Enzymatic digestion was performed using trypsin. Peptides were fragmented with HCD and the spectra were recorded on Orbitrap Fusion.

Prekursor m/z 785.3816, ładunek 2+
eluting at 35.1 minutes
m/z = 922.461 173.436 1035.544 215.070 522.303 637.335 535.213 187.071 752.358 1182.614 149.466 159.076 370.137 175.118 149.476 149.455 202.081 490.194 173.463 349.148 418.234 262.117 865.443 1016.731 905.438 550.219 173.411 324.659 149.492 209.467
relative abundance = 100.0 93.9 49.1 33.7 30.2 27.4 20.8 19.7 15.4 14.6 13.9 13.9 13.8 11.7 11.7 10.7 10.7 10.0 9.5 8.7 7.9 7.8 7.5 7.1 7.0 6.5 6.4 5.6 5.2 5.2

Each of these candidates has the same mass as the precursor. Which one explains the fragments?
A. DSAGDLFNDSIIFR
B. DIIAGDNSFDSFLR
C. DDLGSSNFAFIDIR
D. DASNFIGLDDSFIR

The peptide is DASNFIGLDDSFIR (D). Per candidate, the matched b and y ions number 1 for A, 3 for B, 1 for C and 10 for D.

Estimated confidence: 0.99
Fragment annotation:
922.461: y8
1035.544: y9
522.303: y4
637.335: y5
535.213: b5
187.071: b2
752.358: y6
1182.614: y10
159.076: a2
370.137: b4-H2O
175.118: y1
202.081: int(SN)
349.148: int(SNF)
262.117: int(NF)
865.443: y7
905.438: y8-NH3